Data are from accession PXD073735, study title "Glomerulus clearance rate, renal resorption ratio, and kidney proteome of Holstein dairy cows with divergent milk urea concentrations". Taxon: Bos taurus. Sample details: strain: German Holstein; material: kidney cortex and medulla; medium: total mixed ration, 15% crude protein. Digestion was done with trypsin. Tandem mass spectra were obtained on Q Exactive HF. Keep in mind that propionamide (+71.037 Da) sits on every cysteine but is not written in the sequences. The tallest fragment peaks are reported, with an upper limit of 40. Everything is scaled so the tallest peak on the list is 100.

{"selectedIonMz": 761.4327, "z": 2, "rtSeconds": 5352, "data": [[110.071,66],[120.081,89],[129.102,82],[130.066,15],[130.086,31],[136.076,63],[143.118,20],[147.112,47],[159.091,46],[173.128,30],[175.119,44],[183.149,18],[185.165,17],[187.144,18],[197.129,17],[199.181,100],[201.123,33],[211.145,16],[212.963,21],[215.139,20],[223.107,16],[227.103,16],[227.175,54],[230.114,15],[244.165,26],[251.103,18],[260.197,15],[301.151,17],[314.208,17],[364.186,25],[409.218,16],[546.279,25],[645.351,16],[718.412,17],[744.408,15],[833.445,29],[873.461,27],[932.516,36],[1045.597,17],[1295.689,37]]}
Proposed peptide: IISYLVDLDMVLK (confidence 0.99)
Formula: C71H120N14O20S
Calculated monoisotopic mass: 1520.8524 Da
Share of listed intensity explained: 46%
Cleavages seen: 8 of 12
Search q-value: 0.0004
Source protein: Aldehyde dehydrogenase, mitochondrial (ALDH2, P20000)
Residues: 135-147
Protein's organism: Bos taurus
Measured neutral mass: 1520.851 Da
Cleavage: one end was not made by the enzyme
Matched peaks:
147.112  y1
260.197  y2
718.412  y6
833.445  y7
932.516  y8
1045.597  y9
1295.689  y11
227.175  b2
314.208  b3
129.102  y1-18
130.086  y1-17
199.181  a2
364.186  internal-ISY
136.076  imm Y